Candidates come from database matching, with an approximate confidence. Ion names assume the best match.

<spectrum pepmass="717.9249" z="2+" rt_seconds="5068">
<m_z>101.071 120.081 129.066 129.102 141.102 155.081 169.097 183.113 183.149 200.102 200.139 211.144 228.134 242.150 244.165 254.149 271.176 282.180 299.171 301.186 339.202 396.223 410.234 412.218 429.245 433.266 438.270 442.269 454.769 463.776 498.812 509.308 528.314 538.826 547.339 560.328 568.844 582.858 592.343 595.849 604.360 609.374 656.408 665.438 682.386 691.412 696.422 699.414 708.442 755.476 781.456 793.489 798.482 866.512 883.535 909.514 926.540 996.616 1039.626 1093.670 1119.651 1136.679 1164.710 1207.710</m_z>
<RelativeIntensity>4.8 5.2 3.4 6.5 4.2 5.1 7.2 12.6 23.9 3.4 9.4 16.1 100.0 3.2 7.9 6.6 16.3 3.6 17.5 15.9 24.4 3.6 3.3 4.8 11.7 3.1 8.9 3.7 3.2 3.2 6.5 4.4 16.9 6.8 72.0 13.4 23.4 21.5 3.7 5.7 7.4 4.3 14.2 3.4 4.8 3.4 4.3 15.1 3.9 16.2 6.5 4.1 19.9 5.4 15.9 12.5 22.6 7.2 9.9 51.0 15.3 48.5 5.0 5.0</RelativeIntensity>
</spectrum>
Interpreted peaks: 101.071 a2; 129.066 b2; 129.102 y1-H2O; 141.102 int. AP-CO; 155.081 int. GP; 169.097 int. AP; 183.149 int. PL-CO; 200.139 a3; 211.144 int. PL; 228.134 b3; 242.150 int. LQ; 244.165 y2; 271.176 a4; 282.180 int. APL; 299.171 b4; 301.186 y3; 339.202 int. PLQ; 396.223 b5; 412.218 y4-NH3; 429.245 y4; 438.270 int. PLQV; 463.776 y8(2+); 509.308 b6; 528.314 y5; 560.328 y10-NH3(2+); 568.844 y10(2+); 595.849 y11-NH3(2+); 604.360 y11(2+); 609.374 int. PLQVK(carb); 682.386 y6-NH3; 699.414 y6; 708.442 int. PLQVK(carb)V; 781.456 y7-NH3; 798.482 y7; 909.514 y8-NH3; 926.540 y8; 1039.626 y9; 1119.651 y10-NH3; 1136.679 y10; 1207.710 y11
Peptide call: AGVAPLQVK(carb)VQGPK (prob. 99%)
PTMs: carbamylation on K9; Molecular formula: C64H111N19O18; Theoretical neutral mass: 1433.8354 Da; Error: -0.1 ppm; Matched intensity: 66%; Taxon: Homo sapiens; Stretches of unproven order: A1-G2, P13-K14

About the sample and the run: In terms of species, the sample is from Homo sapiens. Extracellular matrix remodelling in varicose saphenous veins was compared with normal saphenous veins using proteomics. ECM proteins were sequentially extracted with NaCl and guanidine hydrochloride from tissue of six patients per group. Conditions of this sample: material: saphenous vein tissue; clinical group: varicose vein; extract: 4 M guanidine hydrochloride extract. The enzyme used for digestion was trypsin. Peptides were fragmented with HCD.